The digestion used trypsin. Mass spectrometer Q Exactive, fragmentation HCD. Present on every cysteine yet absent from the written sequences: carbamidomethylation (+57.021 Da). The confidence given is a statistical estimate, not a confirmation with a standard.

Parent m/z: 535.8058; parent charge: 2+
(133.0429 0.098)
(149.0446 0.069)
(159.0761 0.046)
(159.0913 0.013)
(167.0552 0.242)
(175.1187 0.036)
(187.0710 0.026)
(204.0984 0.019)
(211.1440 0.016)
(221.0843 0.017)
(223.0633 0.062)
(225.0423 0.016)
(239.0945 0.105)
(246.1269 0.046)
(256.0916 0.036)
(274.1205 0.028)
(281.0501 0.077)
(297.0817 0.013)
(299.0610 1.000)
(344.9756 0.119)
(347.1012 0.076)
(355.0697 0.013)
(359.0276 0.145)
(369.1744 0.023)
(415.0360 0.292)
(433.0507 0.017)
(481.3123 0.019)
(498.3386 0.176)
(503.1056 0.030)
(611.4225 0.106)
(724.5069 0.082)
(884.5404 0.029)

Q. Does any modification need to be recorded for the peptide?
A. No, nothing to report.

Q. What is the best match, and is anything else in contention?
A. DACLLPLLR, confident

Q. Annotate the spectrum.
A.
y_1 175.12
y_4 498.34
y_5 611.42
y_6 724.51
y_7 884.54
b_2 187.07
b_3 347.10
y_4-NH3 481.31
a_2 159.08
imm. C(cam) 133.04

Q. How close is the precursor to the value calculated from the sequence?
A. The computed m/z is 535.8050; the error is therefore +1.5 ppm.

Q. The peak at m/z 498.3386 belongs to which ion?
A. Ion y_4 is the peak at m/z 498.3386: the last 4 residues (PLLR), charge 1+.

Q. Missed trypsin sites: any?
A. No, none.

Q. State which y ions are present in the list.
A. y1, y4, y5, y6 and y7.